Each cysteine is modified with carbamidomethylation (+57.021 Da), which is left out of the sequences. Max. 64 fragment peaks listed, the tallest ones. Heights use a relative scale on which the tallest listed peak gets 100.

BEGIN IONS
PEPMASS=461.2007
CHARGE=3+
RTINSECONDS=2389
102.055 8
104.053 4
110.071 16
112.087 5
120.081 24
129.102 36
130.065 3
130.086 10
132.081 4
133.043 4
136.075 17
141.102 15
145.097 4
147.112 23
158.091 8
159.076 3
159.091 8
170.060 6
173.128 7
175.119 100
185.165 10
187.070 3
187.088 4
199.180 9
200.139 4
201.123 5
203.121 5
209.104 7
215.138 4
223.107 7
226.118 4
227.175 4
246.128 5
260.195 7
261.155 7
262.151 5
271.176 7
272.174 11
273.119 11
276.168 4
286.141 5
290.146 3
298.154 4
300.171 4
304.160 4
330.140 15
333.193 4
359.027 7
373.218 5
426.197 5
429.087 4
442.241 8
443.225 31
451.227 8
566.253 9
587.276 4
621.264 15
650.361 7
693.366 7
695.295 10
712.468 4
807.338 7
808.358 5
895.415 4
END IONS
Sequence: MM[+15.9949]AHSLEDFER
Est. probability: 65%
Also possible: M[+15.9949]MAHSLEDFER 35%
Source protein: 3-hydroxyacyl-CoA dehydrogenase type-2 (100114736, A0A7M7G9I7); Taxon: Nasonia vitripennis; Neutral mass: 1380.580 Da
Explained peaks for the first candidate: 102.06 imm(E), 104.05 imm(M), 110.07 imm(H), 112.09 imm(R-NH3), 120.08 imm(F), 158.09 y1-NH3+, 175.12 y1+, 226.12 y3++, 304.16 y2+, 451.23 y3+, 566.25 y4+, 695.30 y5+, 895.42 y7+

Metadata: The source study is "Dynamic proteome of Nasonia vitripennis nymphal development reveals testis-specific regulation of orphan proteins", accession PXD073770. Sample organism: Nasonia vitripennis. Digestion was done with trypsin. Measurements were performed with Q Exactive HF as the instrument.